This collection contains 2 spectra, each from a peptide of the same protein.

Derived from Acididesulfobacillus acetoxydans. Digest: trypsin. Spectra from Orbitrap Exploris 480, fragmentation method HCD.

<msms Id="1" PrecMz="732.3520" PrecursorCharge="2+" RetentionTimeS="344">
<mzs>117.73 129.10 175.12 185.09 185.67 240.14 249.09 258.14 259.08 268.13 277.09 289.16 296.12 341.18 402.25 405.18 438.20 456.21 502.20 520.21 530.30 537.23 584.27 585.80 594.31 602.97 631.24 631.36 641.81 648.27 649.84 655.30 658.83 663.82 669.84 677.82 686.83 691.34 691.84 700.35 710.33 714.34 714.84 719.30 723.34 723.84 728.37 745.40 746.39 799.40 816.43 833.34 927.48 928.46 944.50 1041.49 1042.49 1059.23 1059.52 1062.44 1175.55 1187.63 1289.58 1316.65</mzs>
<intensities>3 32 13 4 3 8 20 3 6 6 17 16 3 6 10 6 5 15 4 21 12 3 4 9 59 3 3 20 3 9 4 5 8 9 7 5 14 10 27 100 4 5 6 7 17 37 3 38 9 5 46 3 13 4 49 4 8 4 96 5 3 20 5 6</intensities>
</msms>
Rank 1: M[Oxidation]EKDQANTQLNR
Confidence in the match: 0.99
Peak assignments:
* 175.12 = y1
* 240.14 = internal-EK-H2O
* 249.09 = a2
* 258.14 = internal-EK
* 259.08 = b2-H2O
* 277.09 = b2
* 289.16 = y2
* 341.18 = b3-CH4SO
* 402.25 = y3
* 405.18 = b3
* 456.21 = b4-CH4SO
* 502.20 = b4-H2O
* 520.21 = b4
* 530.30 = y4
* 584.27 = b5-CH4SO
* 585.80 = y10-NH3++
* 594.31 = y10++
* 631.24 = b5-NH3
* 631.36 = y5
* 648.27 = b5
* 649.84 = y11-H2O++
* 658.83 = y11++
* 700.35 = p-CH4SO++
* 719.30 = b6
* 723.34 = p-H2O++
* 723.84 = p-NH3++
* 728.37 = y6-NH3
* 745.40 = y6
* 799.40 = y7-NH3
* 816.43 = y7
* 833.34 = b7
* 927.48 = y8-NH3
* 944.50 = y8
* 1041.49 = y9-H2O
* 1042.49 = y9-NH3
* 1059.52 = y9
* 1062.44 = b9
* 1175.55 = b10
* 1187.63 = y10
* 1289.58 = b11
* 1316.65 = y11

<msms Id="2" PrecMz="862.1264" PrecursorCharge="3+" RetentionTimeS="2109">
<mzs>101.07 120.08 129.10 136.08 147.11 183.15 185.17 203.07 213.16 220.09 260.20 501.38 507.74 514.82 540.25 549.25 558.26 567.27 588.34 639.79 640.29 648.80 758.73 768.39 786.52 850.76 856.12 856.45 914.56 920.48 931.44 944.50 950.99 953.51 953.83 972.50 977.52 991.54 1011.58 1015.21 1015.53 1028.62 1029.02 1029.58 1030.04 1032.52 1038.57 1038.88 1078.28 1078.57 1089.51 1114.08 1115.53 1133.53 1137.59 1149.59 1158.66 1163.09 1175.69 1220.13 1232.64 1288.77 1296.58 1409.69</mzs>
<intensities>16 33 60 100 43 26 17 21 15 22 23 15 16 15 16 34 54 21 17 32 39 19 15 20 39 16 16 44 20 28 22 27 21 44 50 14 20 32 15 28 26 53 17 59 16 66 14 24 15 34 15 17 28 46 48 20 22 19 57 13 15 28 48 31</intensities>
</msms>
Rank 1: EQRPEGAYTTYLFNQGLDKILK
Confidence in the match: 0.99
Peak assignments:
* 101.07 = immonium Q
* 120.08 = immonium F
* 129.10 = y1-H2O
* 136.08 = immonium Y
* 147.11 = y1
* 260.20 = y2
* 501.38 = y4
* 507.74 = b9-H2O++
* 514.82 = y9++
* 558.26 = b10-H2O++
* 567.27 = b10++
* 588.34 = y10++
* 639.79 = b11-H2O++
* 640.29 = b5
* 648.80 = b11++
* 786.52 = y7
* 856.12 = p-H2O+++
* 856.45 = p-NH3+++
* 914.56 = y8
* 931.44 = b8
* 1011.58 = y9-NH3
* 1028.62 = y9
* 1029.02 = y18-NH3++
* 1115.53 = b10-H2O
* 1133.53 = b10
* 1158.66 = y10-NH3
* 1163.09 = b20++
* 1175.69 = y10
* 1288.77 = y11
* 1296.58 = b11
* 1409.69 = b12

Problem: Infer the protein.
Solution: Histidine biosynthesis bifunctional protein HisIE (hisI, A0A8S0WQ58).

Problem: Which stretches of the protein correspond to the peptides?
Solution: MEKDQANTQLNR (1-12), EQRPEGAYTTYLFNQGLDKILK (152-173).

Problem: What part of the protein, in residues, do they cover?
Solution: They account for 34 of the protein's 228 residues (15%).